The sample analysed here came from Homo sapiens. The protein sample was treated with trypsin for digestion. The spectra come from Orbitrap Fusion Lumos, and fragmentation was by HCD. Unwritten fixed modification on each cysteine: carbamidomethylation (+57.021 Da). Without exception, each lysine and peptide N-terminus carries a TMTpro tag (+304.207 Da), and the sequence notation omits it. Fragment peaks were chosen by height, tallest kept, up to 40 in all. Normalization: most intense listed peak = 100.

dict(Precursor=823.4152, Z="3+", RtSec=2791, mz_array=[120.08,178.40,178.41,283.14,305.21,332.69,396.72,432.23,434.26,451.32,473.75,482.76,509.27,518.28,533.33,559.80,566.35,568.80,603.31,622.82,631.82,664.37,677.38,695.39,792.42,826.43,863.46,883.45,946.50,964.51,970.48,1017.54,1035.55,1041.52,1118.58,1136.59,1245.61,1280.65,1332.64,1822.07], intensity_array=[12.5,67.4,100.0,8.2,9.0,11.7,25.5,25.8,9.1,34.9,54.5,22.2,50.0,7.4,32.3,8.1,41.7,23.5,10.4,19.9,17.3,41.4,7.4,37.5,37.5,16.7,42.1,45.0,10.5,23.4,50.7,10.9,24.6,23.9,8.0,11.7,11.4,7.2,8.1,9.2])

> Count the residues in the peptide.
Residues: 18.

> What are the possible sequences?
EVMQATATSGFASGMEDK
Reliability: 99%

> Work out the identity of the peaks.
451.32 (y1), 566.35 (y2), 695.39 (y3), 826.43 (y4), 883.45 (y5), 970.48 (y6), 1041.52 (y7), 1245.61 (y9), 1332.64 (y10), 434.26 (b1), 533.33 (b2), 664.37 (b3), 792.42 (b4), 863.46 (b5), 964.51 (b6), 1035.55 (b7), 1136.59 (b8), 1280.65 (b10), 677.38 (y3-H2O), 946.50 (b6-H2O), 1017.54 (b7-H2O), 1118.58 (b8-H2O), 120.08 (Imm-F), 305.21 (cleaved tag)

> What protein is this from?
WW domain-containing adapter protein with coiled-coil (WAC, Q9BTA9), residues 190 to 207.

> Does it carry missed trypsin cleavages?
No, none.